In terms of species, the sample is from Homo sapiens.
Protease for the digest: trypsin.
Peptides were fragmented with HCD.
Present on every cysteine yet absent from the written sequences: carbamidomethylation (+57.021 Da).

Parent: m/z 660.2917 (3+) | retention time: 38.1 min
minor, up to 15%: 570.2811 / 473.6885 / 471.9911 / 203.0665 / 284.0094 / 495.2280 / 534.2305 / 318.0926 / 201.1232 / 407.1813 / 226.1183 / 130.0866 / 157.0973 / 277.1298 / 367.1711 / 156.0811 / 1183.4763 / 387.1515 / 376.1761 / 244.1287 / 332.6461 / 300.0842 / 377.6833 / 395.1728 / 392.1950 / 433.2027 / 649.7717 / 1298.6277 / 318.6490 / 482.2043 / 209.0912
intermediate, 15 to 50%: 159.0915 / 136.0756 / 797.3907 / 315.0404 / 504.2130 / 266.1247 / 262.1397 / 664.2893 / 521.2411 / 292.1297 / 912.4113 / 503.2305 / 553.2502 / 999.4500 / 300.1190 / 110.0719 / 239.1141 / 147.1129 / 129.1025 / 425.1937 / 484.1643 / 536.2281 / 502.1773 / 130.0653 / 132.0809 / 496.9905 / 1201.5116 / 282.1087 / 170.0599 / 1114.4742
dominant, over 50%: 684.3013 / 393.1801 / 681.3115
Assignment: WTHQQPSDSDLYQMN(+0.98)K
Confidence in the match: very high
PTMs: deamidation on N15
Chemical formula: C85H123N23O30S
Calculated mass: 1977.8527 Da
Explained intensity: 80%
Cleavages seen: 13 of 15
Protein match: Splicing regulator RBM11 (RBM11, P57052)
Location: 231-246
Observed mass: 1977.853 Da
Order taken from the database: W1-H3
Peak identities:
y1 147.1129
y2 262.1397
y3 393.1801
y4 521.2411
y5 684.3013
y6 797.3907
y7 912.4113
y8 999.4500
y9 1114.4742
y10 1201.5116
b3 425.1937
b4 553.2502
b4++ 277.1298
b5 681.3115
b7++ 433.2027
b9++ 534.2305
y1-H2O 129.1025
y1-NH3 130.0866
y2-H2O 244.1287
y4-H2O 503.2305
y4-NH3 504.2130
b3-H2O 407.1813
b4-NH3 536.2281
b5-NH3 664.2893
b5-NH3++ 332.6461
b8-NH3++ 482.2043
internal-SD 203.0665
internal-QP 226.1183
internal-TH 239.1141
internal-HQ 266.1247
internal-PSD-H2O 282.1087
internal-YQ 292.1297
internal-DSD-H2O 300.0842
internal-PSD 300.1190
internal-DSD 318.0926
internal-THQ 367.1711
internal-PSDS 387.1515
internal-THQQ 495.2280
internal-PSDSD 502.1773
Imm-H 110.0719
Imm-Y 136.0756
Imm-W 159.0915